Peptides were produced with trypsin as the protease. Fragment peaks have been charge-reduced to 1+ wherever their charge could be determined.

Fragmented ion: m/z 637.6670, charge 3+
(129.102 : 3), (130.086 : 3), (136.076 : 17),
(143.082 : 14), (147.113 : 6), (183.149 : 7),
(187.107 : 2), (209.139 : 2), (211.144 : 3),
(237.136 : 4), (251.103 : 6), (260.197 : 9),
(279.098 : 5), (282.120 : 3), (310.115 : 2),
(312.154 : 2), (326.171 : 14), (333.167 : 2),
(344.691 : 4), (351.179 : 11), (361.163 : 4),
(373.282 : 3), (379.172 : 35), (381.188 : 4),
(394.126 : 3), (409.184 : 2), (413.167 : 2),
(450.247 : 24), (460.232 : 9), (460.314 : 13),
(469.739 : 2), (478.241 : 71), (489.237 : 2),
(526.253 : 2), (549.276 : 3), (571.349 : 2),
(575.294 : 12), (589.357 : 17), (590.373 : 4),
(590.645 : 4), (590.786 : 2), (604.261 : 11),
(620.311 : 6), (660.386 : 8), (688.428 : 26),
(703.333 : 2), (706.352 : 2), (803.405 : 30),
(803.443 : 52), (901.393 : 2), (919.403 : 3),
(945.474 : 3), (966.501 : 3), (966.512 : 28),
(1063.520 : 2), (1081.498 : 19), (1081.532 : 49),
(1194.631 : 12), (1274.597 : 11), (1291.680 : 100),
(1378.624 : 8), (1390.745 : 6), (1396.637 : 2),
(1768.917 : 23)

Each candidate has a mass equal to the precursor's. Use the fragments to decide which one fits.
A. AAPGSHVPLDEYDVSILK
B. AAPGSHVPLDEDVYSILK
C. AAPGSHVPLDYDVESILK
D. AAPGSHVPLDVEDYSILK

Which one? C, AAPGSHVPLDYDVESILK. Matching b and y ions: 13 for A, 13 for B, 16 for C and 13 for D.

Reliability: confident, 99%
Peak labels:
129.102 → y1-H2O+
130.086 → y1-NH3+
136.076 → immonium Y
143.082 → b2+
147.113 → y1+
183.149 → int. PL-CO
209.139 → int. HV-CO
211.144 → int. PL
237.136 → int. HV
251.103 → int. DY-CO
260.197 → y2+
279.098 → int. DY
282.120 → int. GSH
326.171 → int. PLD
373.282 → y3+
379.172 → int. PGSH
381.188 → int. GSHV
394.126 → int. DYD
460.314 → y4+
478.241 → int. PGSHV
489.237 → int. PLDY
571.349 → y5-H2O+
575.294 → int. PGSHVP
589.357 → y5+
604.261 → int. PLDYD
620.311 → b7+
688.428 → y6+
703.333 → int. PLDYDV
803.443 → y7+
945.474 → b10+
966.512 → y8+
1063.520 → y9-H2O+
1081.532 → y9+
1194.631 → y10+
1291.680 → y11+
1390.745 → y12+
1768.917 → y16+